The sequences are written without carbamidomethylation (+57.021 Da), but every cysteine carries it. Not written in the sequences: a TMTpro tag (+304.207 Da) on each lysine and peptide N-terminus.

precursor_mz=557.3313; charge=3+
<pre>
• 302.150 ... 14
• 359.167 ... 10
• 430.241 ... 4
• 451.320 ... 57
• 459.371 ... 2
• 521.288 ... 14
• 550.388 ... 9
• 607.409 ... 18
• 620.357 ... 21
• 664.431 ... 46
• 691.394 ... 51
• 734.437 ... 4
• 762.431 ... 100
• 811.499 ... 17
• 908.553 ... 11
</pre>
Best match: TDVAAPFGGVK (near certain, 99%)
Molecular formula: C64[13C]14H126N14[15N]4O21
Monoisotopic mass: 1668.9696 Da
Mass error: +1.5 ppm
Intensity explained: 96%
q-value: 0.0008
Taxon: Homo sapiens
Annotation: 451.320 y1 +K; 550.388 y2 +V; 607.409 y3 +G; 664.431 y4 +G; 811.499 y5 +F; 908.553 y6 +P; 521.288 b2 +TD; 620.357 b3 +V; 691.394 b4 +A; 762.431 b5 +A; 734.437 a5; 302.150 int. PFG

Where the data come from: Organism(s): Homo sapiens. The study asks how cancer-associated fibroblasts make EML4-ALK-driven non-small cell lung cancer cells resistant to ALK kinase inhibitors. Cell-type-specific labelling with amino acid precursors (CTAP) was combined with TMTpro 16-plex expression proteomics to compare cancer cells in monoculture and in coculture with fibroblasts, treated with vehicle (DMSO) or an ALK inhibitor, with 4 replicates each. All runs here are high-pH fractions of one multiplexed pool. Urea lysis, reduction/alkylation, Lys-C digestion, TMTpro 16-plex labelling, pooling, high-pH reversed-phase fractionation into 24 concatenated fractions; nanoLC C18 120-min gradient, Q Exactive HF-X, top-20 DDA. The sample: run type: fraction series; extract: whole proteome (no phospho-enrichment); tmt channels: vehicle (DMSO) or ALK inhibitor (AL1), monoculture or coculture with fibroblasts, 4 replicates each; fraction: 18.